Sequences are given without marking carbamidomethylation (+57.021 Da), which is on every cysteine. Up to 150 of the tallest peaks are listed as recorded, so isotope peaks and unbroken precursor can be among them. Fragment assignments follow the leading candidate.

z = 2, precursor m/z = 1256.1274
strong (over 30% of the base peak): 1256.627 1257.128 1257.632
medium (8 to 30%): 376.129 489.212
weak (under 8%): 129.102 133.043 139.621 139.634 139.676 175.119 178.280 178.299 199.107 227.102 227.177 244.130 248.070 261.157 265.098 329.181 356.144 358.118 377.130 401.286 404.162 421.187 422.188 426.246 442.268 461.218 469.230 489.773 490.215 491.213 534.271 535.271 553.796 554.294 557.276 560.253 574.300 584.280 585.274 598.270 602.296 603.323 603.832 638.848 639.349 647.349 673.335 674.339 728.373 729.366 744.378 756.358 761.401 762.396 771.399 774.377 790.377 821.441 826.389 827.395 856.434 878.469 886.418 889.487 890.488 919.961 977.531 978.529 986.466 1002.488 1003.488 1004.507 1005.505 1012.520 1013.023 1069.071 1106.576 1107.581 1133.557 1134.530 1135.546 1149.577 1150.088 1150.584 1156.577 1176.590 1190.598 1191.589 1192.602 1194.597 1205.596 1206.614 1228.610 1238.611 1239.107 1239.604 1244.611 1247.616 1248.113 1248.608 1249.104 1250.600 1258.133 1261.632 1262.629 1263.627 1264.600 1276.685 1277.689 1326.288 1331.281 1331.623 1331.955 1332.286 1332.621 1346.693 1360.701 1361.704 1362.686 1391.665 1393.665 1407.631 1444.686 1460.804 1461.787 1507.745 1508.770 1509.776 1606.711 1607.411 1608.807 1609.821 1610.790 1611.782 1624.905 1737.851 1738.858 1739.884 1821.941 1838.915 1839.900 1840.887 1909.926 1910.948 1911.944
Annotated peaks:
261.157  y2 +NK
421.187  y3 +C
534.271  y4 +L
647.349  y5 +I
761.401  y6 +N
889.487  y7 +K
1004.507  y8 +D
1190.598  y9 +W
1261.632  y10 +A
1360.701  y11 +V
1608.807  y13 +TF
1737.851  y14 +E
1838.915  y15 +T
919.961  y15^2+
1909.926  y16 +A
248.070  b2 +CS
376.129  b3 +Q
489.212  b4 +L
602.296  b5 +L
673.335  b6 +A
774.377  b7 +T
1250.600  b11
1507.745  b13 +AW
129.102  y1-H2O
244.130  y2-NH3
404.162  y3-NH3
744.378  y6-NH3
1244.611  y10-NH3
358.118  b3-H2O
584.280  b5-H2O
585.274  b5-NH3
756.358  b7-H2O
986.466  b9-H2O
1134.530  b10-NH3
133.043  a1
461.218  a4
574.300  a5
1247.616  parent-NH3^2+
329.181  internal SQL
442.268  internal SQLL
377.130  b3 isotope
422.188  y3 isotope
490.215  b4 isotope
535.271  y4 isotope
674.339  b6 isotope
1005.505  y8 isotope
1248.113  parent-NH3^2+ isotope
1248.608  parent-NH3^2+ 2nd isotope
1249.104  parent-NH3^2+ 3rd isotope
1262.629  y10 isotope
1263.627  y10 2nd isotope
1361.704  y11 isotope
Possible sequences:
* CSQLLATETFVAWDKNILCNK, 0.99
Modifications: only the fixed ones; Monoisotopic mass: 2510.2298 Da; Precursor error: +4.2 ppm; Bonds covered: 17 of 20; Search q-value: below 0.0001; Protein: Four and a half LIM domains 4 (Fhl4, Q8CDC8); Location: 70-90; Taxon: Mus musculus

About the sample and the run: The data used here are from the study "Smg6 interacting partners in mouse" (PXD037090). The sample under study is from Mus musculus. Conditions of this sample: material: chromatoid body from testis; genotype: control (Smg6 floxed, Ngn3-Cre negative); extract: DDX4 immunoprecipitation (chromatoid body isolation). For digestion, trypsin was used. Instrument: LTQ Orbitrap Elite; fragmentation: HCD.